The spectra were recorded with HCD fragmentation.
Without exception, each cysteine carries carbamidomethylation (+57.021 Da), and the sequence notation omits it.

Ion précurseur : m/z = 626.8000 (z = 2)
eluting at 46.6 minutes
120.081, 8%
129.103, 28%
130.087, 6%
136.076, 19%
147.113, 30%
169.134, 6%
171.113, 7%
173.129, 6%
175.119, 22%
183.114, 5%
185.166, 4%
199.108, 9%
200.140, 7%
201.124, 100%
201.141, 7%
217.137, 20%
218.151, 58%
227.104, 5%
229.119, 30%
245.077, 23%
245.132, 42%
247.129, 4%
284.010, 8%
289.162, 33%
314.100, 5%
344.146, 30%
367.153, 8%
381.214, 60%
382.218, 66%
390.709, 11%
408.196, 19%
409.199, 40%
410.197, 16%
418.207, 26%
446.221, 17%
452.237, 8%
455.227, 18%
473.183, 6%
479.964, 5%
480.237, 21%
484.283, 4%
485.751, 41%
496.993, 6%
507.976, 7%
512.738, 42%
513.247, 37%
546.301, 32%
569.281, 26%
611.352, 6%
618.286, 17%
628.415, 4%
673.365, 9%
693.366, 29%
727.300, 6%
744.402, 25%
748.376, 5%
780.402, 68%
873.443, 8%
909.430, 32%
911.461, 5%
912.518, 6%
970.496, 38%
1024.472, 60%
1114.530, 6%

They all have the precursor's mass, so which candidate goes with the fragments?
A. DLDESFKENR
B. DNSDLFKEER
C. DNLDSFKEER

Option A.

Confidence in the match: 90%
Peak assignments: {"immonium F": 120.081, "y1+": 175.119, "a2+": 201.124, "b2+": 229.119, "DE internal": 245.077, "y2+": 289.162, "b3+": 344.146, "y6++": 390.709, "y3+": 418.207, "y7-H2O++": 446.221, "y7++": 455.227, "b4+": 473.183, "y8++": 512.738, "y4+": 546.301, "y9++": 569.281, "prec-NH3++": 618.286, "y5+": 693.366, "y6+": 780.402, "y8+": 1024.472}